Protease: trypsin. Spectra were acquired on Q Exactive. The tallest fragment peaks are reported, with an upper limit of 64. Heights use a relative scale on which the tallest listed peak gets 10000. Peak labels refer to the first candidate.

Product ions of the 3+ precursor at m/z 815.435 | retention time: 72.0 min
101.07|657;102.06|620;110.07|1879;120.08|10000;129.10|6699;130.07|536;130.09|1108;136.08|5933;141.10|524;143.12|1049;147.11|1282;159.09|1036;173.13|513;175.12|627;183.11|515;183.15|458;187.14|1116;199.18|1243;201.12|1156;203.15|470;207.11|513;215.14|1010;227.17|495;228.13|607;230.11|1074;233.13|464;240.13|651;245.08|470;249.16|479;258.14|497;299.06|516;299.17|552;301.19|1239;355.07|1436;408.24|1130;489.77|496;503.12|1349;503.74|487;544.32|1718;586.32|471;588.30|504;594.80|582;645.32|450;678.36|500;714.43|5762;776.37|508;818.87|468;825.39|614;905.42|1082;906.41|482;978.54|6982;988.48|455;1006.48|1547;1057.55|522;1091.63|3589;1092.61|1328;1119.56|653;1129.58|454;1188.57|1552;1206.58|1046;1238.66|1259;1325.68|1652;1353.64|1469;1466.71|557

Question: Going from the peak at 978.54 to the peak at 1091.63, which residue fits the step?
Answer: Gap: 113.09 | Match: leucine or isoleucine (L/I) | Residue mass: 113.08

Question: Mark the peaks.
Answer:
* 147.11 = y1 +K
* 301.19 = y3 +PG
* 544.32 = y5 +SR
* 714.43 = y7 +GL
* 408.24 = y8^2+ +T
* 978.54 = y9 +Y
* 489.77 = y9^2+
* 1091.63 = y10 +L
* 258.14 = b2 +KE
* 588.30 = b5 +TQT
* 645.32 = b6 +G
* 905.42 = b8 +PY
* 1006.48 = b9 +T
* 503.74 = b9^2+
* 1119.56 = b10 +L
* 1206.58 = b11 +S
* 129.10 = y1-H2O
* 130.09 = y1-NH3
* 240.13 = b2-H2O
* 988.48 = b9-H2O
* 1188.57 = b11-H2O
* 594.80 = b11-H2O^2+
* 173.13 = LS-CO internal
* 183.11 = LS-H2O internal
* 187.14 = TL-CO internal
* 201.12 = LS internal
* 215.14 = TL internal
* 230.11 = TQ internal
* 101.07 = imm(Q)
* 102.06 = imm(E)
* 120.08 = imm(F)
* 136.08 = imm(Y)

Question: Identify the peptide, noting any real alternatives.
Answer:
  KETQTGPYTLSFLYTGLSRPGK - firm

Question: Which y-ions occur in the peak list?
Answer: y1, y3, y5, y7, y8, y9 and y10.

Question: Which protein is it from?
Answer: MHC class I-like antigen recognition-like domain-containing protein (A0A8D1EEC8), residues 18 to 39 (shared; other genes: 27).

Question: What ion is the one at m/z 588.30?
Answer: m/z 588.30 corresponds to b5, i.e. the first 5 residues (KETQT), charge 1+.

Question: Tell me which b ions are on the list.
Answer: b2, b5, b6, b8, b9, b10 and b11.